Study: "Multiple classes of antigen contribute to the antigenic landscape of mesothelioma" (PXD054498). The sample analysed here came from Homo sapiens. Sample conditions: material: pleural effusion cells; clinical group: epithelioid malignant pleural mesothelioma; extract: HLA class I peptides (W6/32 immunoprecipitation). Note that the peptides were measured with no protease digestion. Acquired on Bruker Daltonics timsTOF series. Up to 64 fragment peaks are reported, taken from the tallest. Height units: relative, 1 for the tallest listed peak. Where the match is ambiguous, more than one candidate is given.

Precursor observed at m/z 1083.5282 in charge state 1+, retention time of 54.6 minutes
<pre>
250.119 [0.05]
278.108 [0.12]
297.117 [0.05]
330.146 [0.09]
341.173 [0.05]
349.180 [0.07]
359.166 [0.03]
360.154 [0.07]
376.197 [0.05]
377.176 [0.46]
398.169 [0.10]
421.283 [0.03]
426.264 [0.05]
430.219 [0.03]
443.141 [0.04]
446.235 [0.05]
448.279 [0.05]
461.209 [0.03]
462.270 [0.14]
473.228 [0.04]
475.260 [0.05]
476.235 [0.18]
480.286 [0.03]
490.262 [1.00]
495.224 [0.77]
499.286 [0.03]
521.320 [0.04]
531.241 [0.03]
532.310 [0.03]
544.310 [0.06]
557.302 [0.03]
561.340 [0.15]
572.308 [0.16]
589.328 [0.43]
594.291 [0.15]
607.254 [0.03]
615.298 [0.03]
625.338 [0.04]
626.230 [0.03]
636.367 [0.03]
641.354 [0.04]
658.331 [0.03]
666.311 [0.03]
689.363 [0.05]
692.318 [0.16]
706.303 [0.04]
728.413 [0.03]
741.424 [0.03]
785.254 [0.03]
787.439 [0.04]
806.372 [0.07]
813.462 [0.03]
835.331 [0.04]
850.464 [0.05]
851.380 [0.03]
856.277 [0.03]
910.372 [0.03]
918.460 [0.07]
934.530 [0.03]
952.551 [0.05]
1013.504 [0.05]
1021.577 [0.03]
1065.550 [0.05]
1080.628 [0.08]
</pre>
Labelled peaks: a2 at 250.12, b2 at 278.11, y2 at 297.12, int(PTM) at 330.15, a3 at 349.18, b3 at 377.18, y3 at 398.17, a4 at 462.27, b4-NH3 at 473.23, b4 at 490.26, y4 at 495.22, a5 at 561.34, b5-NH3 at 572.31, b5 at 589.33, y5 at 594.29, y6-H2O at 689.36, b7 at 787.44, b8 at 918.46, prec-H2O at 1065.55
Match: NYVLVPTMF (90%)
Modified residues: none | Chemical formula: C52H78N10O13S | Calculated monoisotopic mass: 1082.5471 Da | Backbone bonds with an ion: 7 of 8 | Protein: Calpain-6 (CAPN6, Q9Y6Q1) | Residues: 466-474 | Measured neutral mass: 1082.521 Da